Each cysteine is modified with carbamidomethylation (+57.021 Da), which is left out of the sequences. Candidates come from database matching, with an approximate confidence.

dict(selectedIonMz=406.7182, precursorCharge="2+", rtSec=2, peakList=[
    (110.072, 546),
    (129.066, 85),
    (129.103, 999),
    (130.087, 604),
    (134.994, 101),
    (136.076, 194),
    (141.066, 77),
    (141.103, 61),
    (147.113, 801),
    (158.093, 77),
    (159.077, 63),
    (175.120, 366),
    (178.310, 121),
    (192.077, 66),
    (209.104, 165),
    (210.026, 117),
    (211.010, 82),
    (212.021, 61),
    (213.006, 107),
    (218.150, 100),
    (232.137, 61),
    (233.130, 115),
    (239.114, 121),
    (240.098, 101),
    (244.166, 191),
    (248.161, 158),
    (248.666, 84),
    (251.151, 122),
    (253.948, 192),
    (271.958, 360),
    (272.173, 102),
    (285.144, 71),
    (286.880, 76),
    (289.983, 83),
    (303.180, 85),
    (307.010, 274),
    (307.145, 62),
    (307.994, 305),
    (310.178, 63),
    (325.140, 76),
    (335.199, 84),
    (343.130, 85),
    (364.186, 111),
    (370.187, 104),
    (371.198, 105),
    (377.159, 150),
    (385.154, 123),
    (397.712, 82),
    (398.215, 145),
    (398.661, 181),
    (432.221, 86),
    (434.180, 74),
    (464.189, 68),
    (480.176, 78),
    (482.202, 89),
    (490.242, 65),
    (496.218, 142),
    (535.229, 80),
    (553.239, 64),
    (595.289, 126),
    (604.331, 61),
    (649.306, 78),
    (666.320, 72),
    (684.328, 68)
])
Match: AGHTEVAK - 0.98
Modifications: none
Formula: C34H57N11O12
Bond coverage: 5 of 7
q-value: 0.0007
Source protein: Ankyrin-1 (ANK1, P16157)
Residues: 447-454
Protein's organism: Homo sapiens
Neutral mass: 811.422 Da
Order not fixed by the main ion series: H3-E5
Fragment annotation: 147.113: y1 | 218.150: y2 | 371.198: y7++ | 129.066: b2 | 496.218: b5 | 595.289: b6 | 666.320: b7 | 129.103: y1-H2O | 130.087: y1-NH3 | 397.712: precursor-H2O++ | 110.072: imm. H

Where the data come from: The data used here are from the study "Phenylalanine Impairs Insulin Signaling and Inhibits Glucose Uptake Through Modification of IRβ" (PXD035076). The sample comes from Homo sapiens. Proteolysis: trypsin. Spectra from Orbitrap Fusion Lumos, fragmentation method HCD.